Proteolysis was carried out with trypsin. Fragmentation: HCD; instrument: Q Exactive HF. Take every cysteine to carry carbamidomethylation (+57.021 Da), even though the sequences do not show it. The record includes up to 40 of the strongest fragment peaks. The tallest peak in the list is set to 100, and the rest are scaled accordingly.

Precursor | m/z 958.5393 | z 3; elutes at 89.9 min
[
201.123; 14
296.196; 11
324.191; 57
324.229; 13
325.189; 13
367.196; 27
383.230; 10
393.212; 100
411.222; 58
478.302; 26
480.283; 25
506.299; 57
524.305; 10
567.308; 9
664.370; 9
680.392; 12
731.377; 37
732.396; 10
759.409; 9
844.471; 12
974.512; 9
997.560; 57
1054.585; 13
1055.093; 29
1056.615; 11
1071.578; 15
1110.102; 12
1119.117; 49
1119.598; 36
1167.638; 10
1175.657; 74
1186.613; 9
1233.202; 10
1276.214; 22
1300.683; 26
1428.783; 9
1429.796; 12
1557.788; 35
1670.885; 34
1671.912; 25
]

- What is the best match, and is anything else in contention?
  (pyro)-QVLSILENPLLLEKEDVLINHLGYK
Estimated probability: 0.99

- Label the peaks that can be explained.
  b_4-18 at 393.21; y_20(2+) at 1175.66; b_4 at 411.22; b_3 at 324.19; b_5-18 at 506.30; y_17(2+) at 997.56; y_19(2+) at 1119.12; y_6 at 731.38; y_14 at 1670.89; y_18(2+) 13C at 1055.09; y_3 at 367.20; y_11 at 1300.68; y_4 at 480.28; LS internal at 201.12; PLL internal at 324.23; y_18(2+) at 1054.59; y_12 13C at 1429.80; y_7 at 844.47; y_19-18(2+) at 1110.10; a_3 at 296.20; y_9 at 1056.62; b_5 at 524.31; a_4 at 383.23; y_12 at 1428.78

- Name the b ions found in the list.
  b3, b4 and b5.